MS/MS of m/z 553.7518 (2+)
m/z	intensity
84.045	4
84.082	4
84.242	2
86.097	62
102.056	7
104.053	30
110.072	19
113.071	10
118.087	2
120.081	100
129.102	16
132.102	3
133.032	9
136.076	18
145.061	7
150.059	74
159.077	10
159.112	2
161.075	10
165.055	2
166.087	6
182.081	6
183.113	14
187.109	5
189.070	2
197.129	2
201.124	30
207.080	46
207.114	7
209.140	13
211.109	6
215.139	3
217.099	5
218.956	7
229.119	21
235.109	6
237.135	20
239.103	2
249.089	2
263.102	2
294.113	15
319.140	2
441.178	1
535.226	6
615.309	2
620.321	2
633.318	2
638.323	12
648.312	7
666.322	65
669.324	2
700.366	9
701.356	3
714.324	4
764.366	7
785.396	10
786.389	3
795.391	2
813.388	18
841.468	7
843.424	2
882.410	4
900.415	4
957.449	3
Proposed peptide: HVGSGDLFSGM (99%)
Monoisotopic mass: 1105.4862 Da
Precursor error: +2.5 ppm
Backbone bonds with an ion: 5 of 10
Source protein: CDC42 small effector protein 2 (CDC42SE2, Q9NRR3)
Position in protein: 40-50
Precursor neutral mass: 1105.489 Da
Residues the ladder does not order: H1-V2, G3-L7
Ion assignments: {"150.059": "y1", "207.080": "y2", "294.113": "y3", "441.178": "y4", "237.135": "b2", "666.322": "b7", "813.388": "b8", "900.415": "b9", "957.449": "b10", "189.070": "y2-18", "535.226": "b6-18", "648.312": "b7-18", "795.391": "b8-18", "882.410": "b9-18", "209.140": "a2", "638.323": "a7", "785.396": "a8", "145.061": "internal-GS", "201.124": "internal-DL-28", "207.114": "internal-FS-28", "217.099": "internal-FS-18", "229.119": "internal-DL", "235.109": "internal-FS", "86.097": "immonium L/I", "104.053": "immonium M", "110.072": "immonium H", "120.081": "immonium F"}

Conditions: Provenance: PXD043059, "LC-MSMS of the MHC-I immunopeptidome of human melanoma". Sample species: Homo sapiens. Recorded for this sample: extract: MHC class I immunoprecipitated peptides. A protease was not used on the sample before the peptides were measured. Instrument: orbitrap.